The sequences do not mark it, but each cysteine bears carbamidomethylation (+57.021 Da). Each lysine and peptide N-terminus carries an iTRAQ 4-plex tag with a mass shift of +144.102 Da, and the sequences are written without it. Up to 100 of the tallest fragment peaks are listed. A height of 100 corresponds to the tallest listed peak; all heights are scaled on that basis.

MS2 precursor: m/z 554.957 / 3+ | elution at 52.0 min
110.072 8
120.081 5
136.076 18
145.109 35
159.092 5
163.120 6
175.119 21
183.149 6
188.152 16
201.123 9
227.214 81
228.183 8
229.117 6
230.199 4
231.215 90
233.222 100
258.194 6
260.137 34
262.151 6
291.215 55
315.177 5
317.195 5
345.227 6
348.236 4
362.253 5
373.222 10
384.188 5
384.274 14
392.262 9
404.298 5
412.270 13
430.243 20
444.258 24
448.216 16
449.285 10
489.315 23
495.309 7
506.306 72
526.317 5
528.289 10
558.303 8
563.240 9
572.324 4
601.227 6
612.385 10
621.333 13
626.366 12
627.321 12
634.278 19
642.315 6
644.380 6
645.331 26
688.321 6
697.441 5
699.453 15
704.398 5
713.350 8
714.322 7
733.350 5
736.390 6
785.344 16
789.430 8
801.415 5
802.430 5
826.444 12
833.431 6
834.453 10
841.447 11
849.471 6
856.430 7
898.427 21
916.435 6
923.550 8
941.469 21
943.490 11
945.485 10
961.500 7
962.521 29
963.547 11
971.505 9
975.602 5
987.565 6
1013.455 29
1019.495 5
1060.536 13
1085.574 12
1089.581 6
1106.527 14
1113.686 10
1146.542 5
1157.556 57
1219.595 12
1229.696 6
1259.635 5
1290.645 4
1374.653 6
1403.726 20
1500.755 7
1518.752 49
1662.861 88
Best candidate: no peptide assigned

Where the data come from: This one is from Neisseria gonorrhoeae. Recorded for this sample: material: cells; medium: GC agar; time: 20 h growth; extract: whole-cell lysate, tryptic peptides; itraq channels: reference strain ATCC 49226 (114) and three cephalosporin-resistant clinical isolates (115, 116, 117). For digestion, trypsin was used. The instrument was Q Exactive.